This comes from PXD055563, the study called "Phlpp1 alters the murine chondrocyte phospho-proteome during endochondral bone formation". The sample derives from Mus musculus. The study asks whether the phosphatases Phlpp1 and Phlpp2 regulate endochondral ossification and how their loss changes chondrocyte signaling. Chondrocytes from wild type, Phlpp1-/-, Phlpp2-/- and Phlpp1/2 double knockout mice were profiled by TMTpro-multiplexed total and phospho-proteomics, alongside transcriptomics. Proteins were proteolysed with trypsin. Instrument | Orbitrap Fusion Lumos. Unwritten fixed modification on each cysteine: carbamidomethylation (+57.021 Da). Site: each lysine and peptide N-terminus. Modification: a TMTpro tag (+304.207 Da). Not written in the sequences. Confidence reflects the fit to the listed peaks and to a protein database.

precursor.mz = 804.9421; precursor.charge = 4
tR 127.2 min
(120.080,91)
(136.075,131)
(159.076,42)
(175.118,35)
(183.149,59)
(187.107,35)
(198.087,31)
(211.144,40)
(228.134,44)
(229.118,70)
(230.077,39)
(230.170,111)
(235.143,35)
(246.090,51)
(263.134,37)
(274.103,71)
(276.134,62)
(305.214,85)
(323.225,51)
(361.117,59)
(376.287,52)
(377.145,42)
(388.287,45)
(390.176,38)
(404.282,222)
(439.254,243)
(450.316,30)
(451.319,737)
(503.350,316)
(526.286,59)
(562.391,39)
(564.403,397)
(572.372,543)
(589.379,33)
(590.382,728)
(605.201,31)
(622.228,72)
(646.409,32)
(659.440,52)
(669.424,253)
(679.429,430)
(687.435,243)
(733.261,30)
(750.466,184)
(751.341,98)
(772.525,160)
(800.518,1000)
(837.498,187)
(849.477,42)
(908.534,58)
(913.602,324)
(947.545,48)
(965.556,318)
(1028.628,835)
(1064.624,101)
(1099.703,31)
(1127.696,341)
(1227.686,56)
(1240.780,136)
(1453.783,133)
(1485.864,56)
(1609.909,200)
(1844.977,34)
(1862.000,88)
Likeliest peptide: VVSPIIDVINMDNFQYVGASADLK, probability 99%
Modifications: only the fixed ones
Formula: C133[13C]14H236N30[15N]4O43S
Precursor error: -0.1 ppm
Share of listed intensity explained: 89%
Cleavages seen: 20 of 23
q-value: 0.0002
Source protein: Polypeptide N-acetylgalactosaminyltransferase 2 (Galnt2, Q6PB93)
Protein positions: 247-270
Species: Mus musculus
Measured neutral mass: 3215.739 Da
Order taken from the database: N10-M11, D12-F14
Peak identities: 800.52 b5 | 1028.63 b7 | 451.32 y1 | 590.38 b3 | 572.37 b3-H2O | 679.43 y3 | 564.40 y2 | 1127.70 b8 | 913.60 b6 | 965.56 y7 | 503.35 b2 | 669.42 b4-H2O | 439.25 int. PIID | 687.44 b4 | 404.28 b1 | 837.50 y5 | 750.47 y4 | 772.53 a5 | 1240.78 b9 | 136.08 Y immonium | 1064.62 y8 | 120.08 F immonium | 1862.00 b14 | 305.21 intact tag | 274.10 int. SAD | 229.12 int. ID | 276.13 int. FQ | 361.12 int. NMD | 183.15 int. PI-CO | 908.53 y6 | 1485.86 b11 | 1227.69 y9 | 376.29 a1 | 659.44 a4 | 246.09 int. NM | 947.55 y7-H2O | 228.13 int. IN | 159.08 int. AS | 377.15 int. DNF | 211.14 int. PI | 562.39 a3 | 230.08 int. DN | 390.18 int. NFQ | 187.11 int. VS | 1844.98 b14-NH3 | 1099.70 a8